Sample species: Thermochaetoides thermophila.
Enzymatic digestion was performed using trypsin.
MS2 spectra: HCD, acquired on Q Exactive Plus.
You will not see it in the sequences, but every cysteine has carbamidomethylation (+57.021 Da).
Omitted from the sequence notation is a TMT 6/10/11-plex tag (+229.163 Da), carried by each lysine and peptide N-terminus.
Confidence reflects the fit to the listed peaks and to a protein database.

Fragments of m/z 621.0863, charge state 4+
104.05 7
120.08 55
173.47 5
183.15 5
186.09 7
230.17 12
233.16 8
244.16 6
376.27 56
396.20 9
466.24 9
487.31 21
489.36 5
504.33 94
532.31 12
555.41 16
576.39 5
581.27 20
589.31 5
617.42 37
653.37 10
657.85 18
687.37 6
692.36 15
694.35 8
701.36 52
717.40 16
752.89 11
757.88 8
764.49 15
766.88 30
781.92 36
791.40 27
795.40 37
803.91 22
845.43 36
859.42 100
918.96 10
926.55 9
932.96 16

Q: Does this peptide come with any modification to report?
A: Modifications to report: none.

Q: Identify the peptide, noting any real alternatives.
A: {"LMDRPELTESMGQFLQK": "99%"}

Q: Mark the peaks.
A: 104.05 (M immonium), 120.08 (F immonium), 186.09 (GQ internal), 230.17 (cleaved tag), 244.16 (y2-NH3++), 376.27 (y1), 487.31 (y2-NH3), 504.33 (y2), 589.31 (b3), 617.42 (y3), 657.85 (b9++), 692.36 (b10-H2O++), 701.36 (b10++), 757.88 (b11-H2O++), 764.49 (y4), 766.88 (b11++), 795.40 (b12++), 859.42 (b13++), 932.96 (b14++)

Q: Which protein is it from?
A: Squalene synthase (CTHT_0047830, G0SAU6, Chaetomium thermophilum), residues 207 to 223.

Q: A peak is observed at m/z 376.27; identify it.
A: It is y1 at m/z 376.27: the last residue (K), charge 1+.

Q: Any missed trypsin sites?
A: Zero missed sites.

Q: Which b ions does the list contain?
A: b3, b9, b10, b11, b12, b13 and b14.